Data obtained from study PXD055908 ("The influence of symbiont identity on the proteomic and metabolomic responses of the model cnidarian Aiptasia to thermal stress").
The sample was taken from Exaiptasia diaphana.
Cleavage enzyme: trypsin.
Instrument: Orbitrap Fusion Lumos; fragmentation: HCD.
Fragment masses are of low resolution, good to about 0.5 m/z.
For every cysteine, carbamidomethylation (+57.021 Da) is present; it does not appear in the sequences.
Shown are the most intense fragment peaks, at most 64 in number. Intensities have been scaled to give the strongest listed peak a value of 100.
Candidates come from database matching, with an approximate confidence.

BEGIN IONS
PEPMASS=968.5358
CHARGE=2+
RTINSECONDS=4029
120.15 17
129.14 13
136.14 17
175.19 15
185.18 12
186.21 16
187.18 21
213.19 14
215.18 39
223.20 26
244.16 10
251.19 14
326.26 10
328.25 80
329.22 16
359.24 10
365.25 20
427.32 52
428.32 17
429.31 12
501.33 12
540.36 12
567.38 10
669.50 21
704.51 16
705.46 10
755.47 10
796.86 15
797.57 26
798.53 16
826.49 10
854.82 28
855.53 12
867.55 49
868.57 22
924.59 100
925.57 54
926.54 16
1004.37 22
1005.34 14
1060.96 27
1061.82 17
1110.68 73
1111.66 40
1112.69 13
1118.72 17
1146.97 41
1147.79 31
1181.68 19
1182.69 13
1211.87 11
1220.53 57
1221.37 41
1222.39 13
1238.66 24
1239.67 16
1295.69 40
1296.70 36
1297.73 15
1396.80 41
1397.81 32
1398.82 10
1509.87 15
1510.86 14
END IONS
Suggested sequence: DVLVITGGAWGPTPAAAALR [0.99]
Chemical formula: C88H142N24O25; Matched intensity: 57%; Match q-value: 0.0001; Species: Exaiptasia diaphana; Measured neutral mass: 1935.057 Da
Peaks accounted for:
175.19,y1
187.18,a2
215.18,b2
328.25,b3
359.24,y3
427.32,b4
428.32,b4 iso1
501.33,y5
540.36,b5
669.50,y7
755.47,b8
826.49,b9
867.55,y9
868.57,y9 iso1
924.59,y10
925.57,y10 iso1
1110.68,y11
1111.66,y11 iso1
1181.68,y12
1182.69,y12 iso1
1238.66,y13
1239.67,y13 iso1
1295.69,y14
1296.70,y14 iso1
1396.80,y15
1397.81,y15 iso1
1509.87,y16
1510.86,y16 iso1